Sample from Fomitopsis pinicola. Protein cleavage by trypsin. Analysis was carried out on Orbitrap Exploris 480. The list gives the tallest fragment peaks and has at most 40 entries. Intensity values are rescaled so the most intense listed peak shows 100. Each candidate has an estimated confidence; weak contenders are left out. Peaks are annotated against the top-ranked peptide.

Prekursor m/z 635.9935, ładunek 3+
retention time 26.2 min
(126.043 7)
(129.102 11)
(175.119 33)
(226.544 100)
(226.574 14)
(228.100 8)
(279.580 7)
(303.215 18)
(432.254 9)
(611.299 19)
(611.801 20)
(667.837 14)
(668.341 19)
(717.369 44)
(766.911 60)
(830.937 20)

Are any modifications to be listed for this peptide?
Nope.

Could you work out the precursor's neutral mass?
Neutral mass: 1904.959 Da; formula: (m/z − 1.00728) × 3.

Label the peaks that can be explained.
175.119 y1 +R; 303.215 y2 +K; 432.254 y3 +E; 611.299 y9^2; 667.837 y10^2 +I; 717.369 y11^2 +V; 766.911 y12^2 +V; 830.937 y13^2 +Q; 228.100 b3-18; 611.801 y9^2 iso1; 668.341 y10^2 iso1

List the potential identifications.
SGTQVVIPYREEDEKR, very strong, 99%

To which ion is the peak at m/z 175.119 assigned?
m/z 175.119, ion y1, the last residue (R), charge 1+.

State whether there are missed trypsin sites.
The enzyme failed to cut after R10 and K15, giving a count of 2.

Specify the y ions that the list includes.
y1, y2, y3, y9, y10, y11, y12 and y13.

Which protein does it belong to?
NAD(P)-binding domain-containing protein (FOMPIDRAFT_1133771, S8EYY6, Fomitopsis schrenkii), residues 71 to 86.